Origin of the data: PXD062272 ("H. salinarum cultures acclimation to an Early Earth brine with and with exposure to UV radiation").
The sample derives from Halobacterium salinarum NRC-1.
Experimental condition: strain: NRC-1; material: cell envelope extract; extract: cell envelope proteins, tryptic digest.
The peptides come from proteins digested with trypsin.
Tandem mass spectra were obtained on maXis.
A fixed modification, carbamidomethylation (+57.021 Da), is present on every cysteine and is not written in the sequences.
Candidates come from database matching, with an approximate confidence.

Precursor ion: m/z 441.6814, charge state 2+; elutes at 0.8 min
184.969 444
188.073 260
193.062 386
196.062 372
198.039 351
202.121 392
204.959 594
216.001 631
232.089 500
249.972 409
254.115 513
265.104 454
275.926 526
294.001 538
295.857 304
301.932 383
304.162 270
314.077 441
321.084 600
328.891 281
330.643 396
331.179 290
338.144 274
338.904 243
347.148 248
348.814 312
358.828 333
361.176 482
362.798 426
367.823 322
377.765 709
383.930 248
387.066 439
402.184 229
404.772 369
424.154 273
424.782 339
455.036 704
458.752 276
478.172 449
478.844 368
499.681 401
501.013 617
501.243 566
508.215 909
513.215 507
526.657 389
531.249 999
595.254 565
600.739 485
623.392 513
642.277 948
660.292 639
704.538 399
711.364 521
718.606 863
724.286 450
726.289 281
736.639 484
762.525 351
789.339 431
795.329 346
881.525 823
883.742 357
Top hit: SAESM[+15.9949]GER (prob. 0.90)
Formula: C32H55N11O16S
Mass error: -7.5 ppm
Explained intensity: 16%
Cleavages seen: 6 of 7
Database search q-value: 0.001
Protein match: Bifunctional short chain isoprenyl diphosphate synthase (ids, Q9HSA8)
Annotation:
304.162: y2
361.176: y3
508.215: y4
595.254: y5
724.286: y6
795.329: y7
531.249: y5-CH4SO
660.292: y6-CH4SO